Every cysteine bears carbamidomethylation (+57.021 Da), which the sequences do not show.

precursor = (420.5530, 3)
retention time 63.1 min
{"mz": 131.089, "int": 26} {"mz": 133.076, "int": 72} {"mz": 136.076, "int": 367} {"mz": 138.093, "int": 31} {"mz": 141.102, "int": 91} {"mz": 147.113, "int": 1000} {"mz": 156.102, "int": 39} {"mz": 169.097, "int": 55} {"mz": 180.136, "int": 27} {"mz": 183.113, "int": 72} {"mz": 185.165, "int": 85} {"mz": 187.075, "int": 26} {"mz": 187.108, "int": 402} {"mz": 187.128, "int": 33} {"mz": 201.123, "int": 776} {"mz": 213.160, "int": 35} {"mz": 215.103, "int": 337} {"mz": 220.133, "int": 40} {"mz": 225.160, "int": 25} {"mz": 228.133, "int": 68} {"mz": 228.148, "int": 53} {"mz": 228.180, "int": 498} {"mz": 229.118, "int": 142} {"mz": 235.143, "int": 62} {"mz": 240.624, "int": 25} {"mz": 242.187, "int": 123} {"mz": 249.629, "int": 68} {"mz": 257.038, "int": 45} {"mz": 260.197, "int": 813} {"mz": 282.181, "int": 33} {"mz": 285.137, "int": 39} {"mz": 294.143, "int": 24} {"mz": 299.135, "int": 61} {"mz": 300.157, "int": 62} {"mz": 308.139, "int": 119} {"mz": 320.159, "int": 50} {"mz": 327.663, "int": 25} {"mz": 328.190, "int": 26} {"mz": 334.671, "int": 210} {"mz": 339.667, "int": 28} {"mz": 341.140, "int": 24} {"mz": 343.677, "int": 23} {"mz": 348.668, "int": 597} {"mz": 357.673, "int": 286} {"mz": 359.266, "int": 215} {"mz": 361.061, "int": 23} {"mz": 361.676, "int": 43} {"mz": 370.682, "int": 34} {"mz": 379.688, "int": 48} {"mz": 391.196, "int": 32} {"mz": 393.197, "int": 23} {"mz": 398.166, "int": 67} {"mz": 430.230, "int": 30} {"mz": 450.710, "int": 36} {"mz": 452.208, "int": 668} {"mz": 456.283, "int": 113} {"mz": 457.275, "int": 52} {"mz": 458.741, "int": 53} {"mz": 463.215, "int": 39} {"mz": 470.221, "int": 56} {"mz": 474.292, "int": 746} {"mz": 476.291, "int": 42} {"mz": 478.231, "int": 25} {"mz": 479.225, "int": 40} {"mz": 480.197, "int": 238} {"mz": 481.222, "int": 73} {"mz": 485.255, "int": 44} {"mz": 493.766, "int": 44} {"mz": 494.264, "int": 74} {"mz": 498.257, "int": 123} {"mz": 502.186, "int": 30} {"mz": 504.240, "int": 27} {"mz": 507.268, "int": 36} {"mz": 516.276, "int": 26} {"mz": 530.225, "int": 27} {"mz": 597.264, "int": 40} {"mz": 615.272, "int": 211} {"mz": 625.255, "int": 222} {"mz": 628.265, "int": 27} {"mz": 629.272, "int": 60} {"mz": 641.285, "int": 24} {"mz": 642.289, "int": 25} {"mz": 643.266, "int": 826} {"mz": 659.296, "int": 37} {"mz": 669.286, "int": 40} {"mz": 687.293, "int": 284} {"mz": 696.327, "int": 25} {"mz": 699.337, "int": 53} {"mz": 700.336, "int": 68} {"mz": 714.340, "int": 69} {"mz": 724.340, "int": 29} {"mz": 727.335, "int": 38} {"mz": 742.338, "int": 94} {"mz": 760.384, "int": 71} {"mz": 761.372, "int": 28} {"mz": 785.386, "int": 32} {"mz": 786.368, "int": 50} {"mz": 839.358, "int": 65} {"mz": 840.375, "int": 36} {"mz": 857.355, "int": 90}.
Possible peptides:
  DLATVYVDVLK and an aluminium ion in place of three protons (+23.958 Da), position not fixed by the fragments: very likely
Source protein: Apolipoprotein A-I (APOA1, P02647) | Location: 37-47 | Protein's organism: Homo sapiens | Neutral mass: 1258.637 Da
Explained peaks:
mz,ion
147.113,y1
260.197,y2
359.266,y3
180.136,y3++
498.257,y4
249.629,y4++
760.384,y6
430.230,y7++
516.276,y9++
229.118,b2
300.157,b3
242.187,y2-H2O
481.222,y4-NH3
240.624,y4-H2O++
507.268,y9-H2O++
201.123,a2
136.076,immonium Y

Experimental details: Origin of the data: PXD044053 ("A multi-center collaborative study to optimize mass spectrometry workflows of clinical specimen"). The biological material was derived from Homo sapiens. Enzyme: trypsin. Spectra were acquired by HCD fragmentation.